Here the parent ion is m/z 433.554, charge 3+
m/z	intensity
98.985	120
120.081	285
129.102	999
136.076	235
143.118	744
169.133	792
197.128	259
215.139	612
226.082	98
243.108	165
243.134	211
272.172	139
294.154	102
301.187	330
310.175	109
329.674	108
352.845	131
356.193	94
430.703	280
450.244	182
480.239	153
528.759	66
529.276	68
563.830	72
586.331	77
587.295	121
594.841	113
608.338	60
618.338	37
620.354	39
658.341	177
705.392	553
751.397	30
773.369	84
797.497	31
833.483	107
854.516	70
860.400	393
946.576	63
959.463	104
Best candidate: LEPVSDAHFQR (0.99)
Chemical formula: C57H87N17O18
Calculated mass: 1297.6415 Da
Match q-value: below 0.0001
Source protein: Nuclear receptor corepressor 1 (Ncor1, Q5RIM6)
Marked peaks:
mz,ion
120.08,imm F
215.14,a2
243.13,b2
294.15,y4++
329.67,y5++
352.85,y9+++
430.70,y7++
450.24,y3
480.24,y8++
528.76,y9++
587.30,y4
658.34,y5
773.37,y6
860.40,y7
959.46,y8

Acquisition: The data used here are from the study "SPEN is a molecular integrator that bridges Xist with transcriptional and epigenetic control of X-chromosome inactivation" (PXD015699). The biological source of the sample is Mus musculus. Recorded for this sample: material: nuclear extract; extract: GFP-trap immunoprecipitate. Digested with trypsin. Instrument = Q Exactive HF-X; fragmentation = HCD.